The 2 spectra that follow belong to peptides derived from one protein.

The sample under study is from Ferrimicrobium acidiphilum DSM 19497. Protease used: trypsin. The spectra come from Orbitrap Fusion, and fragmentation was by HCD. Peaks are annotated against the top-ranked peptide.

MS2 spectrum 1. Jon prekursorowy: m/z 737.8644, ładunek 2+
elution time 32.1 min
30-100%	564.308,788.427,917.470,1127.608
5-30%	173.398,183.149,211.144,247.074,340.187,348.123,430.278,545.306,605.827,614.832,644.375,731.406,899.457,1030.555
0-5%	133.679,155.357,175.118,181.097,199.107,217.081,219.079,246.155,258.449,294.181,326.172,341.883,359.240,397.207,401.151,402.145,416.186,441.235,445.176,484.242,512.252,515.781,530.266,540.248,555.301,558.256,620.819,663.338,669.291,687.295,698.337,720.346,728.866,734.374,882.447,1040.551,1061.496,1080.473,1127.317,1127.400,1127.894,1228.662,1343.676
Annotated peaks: y1 (175.118), y2 (246.155), y3 (359.240), y4 (430.278), y5 (545.306), y6 (644.375), y7 (731.406), y8 (788.427), y9 (917.470), y10 (1030.555), y10^2+ (515.781), y11 (1127.608), y11^2+ (564.308), y12 (1228.662), y12^2+ (614.832), y13 (1343.676), b2 (247.074), b3 (348.123), b4 (445.176), b5 (558.256), y9-H2O (899.457), y11-H2O^2+ (555.301), y12-H2O^2+ (605.827), y13-H2O^2+ (663.338), b5-H2O (540.248), b6-H2O (669.291), a2 (219.079), a5 (530.266), precursor-H2O^2+ (728.866), internal TP-H2O (181.097), internal PI-CO (183.149), internal TP (199.107), internal PI (211.144), internal DT (217.081), internal PIE (340.187), internal PIEG (397.207), internal TPIE (441.235), internal PIEGS (484.242)
Rank 1: MDTPIEGSVDAIAR
Estimated probability: 0.99

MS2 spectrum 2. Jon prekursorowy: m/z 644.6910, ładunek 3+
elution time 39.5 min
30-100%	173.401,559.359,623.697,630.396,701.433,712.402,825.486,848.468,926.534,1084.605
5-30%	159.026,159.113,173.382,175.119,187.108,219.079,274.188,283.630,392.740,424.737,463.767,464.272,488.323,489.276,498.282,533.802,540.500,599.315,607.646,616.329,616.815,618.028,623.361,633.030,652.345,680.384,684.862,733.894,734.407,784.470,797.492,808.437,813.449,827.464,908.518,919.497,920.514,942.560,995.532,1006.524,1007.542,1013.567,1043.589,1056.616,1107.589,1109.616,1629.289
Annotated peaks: y1 (175.119), y2 (274.188), y4 (488.323), y5 (559.359), y6 (630.396), y7 (701.433), y8 (848.468), y8^2+ (424.737), y11 (1107.589), b5 (599.315), b6 (712.402), b7 (825.486), b8 (926.534), b8^2+ (463.767), b9 (1013.567), b10 (1084.605), b11^2+ (616.329), y8-CH4SO (784.470), y8-CH4SO^2+ (392.740), y11-CH4SO (1043.589), b8-H2O (908.518), b9-H2O^2+ (498.282), b10-H2O^2+ (533.802), a7 (797.492), a10 (1056.616), precursor-CH4SO^3+ (623.361), internal AM[+15.9949] (219.079), b8^2+ isotope (464.272), precursor-CH4SO^3+ isotope (623.697)
Rank 1: AIREEIITSAM[+15.9949]AAATLVR
Estimated probability: 0.99

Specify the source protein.
Putative hydrolase YutF (yutF, A0A0D8FXI2).

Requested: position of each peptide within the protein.
MDTPIEGSVDAIAR (14-27), AIREEIITSAMAAATLVR (60-77).

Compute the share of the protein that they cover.
Of the 252 residues in the protein, the peptides cover 32, or 13%.